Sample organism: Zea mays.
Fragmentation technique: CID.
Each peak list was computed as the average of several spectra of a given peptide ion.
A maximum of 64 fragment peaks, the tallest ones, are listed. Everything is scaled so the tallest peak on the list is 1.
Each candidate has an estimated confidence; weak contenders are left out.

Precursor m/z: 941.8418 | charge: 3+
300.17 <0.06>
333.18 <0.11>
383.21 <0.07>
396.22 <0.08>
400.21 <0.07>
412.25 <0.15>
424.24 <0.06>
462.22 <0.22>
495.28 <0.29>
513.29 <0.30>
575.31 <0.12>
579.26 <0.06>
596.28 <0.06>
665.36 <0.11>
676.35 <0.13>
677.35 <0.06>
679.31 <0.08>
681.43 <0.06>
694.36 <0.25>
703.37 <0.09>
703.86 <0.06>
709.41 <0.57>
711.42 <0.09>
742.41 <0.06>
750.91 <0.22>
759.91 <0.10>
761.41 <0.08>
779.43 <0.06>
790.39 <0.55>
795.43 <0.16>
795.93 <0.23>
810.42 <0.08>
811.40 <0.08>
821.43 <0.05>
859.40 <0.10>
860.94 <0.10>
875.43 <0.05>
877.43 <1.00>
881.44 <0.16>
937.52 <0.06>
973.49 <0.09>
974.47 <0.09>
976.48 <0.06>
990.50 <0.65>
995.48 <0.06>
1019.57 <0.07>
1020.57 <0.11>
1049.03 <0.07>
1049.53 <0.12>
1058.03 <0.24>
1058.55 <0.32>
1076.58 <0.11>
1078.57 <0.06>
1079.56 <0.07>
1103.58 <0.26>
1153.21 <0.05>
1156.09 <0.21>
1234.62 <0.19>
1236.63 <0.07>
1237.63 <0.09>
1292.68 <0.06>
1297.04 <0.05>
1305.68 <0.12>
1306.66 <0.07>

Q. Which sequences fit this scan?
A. VAGAITPVPGGVGPMTIAMLLSNTLESAR
Probability: 99%

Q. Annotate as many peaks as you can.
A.
y(3): 333.18
b(5): 412.25
y(4): 462.22
b(6)-H2O: 495.28
b(6): 513.29
y(5): 575.31
y(6): 676.35
y(6) iso1: 677.35
a(8): 681.43
b(8): 709.41
y(7): 790.39
y(8)-H2O: 859.40
y(8): 877.43
y(9)-NH3: 973.49
y(9): 990.50
b(12): 1019.57
y(21)-H2O^2+: 1049.03
y(21)-NH3^2+: 1049.53
y(21)^2+: 1058.03
y(21)^2+ iso1: 1058.55
b(13): 1076.58
y(10): 1103.58
y(23)^2+: 1156.09
y(11): 1234.62
y(12): 1305.68
y(12) iso1: 1306.66

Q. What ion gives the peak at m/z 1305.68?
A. The m/z 1305.68 peak is y(12), meaning the last 12 residues (AMLLSNTLESAR), charge 1+.

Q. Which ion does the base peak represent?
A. m/z 877.43 is y(8): the last 8 residues (SNTLESAR), charge 1+.

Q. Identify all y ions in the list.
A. y3, y4, y5, y6, y7, y8, y9, y10, y11, y12, y21 and y23.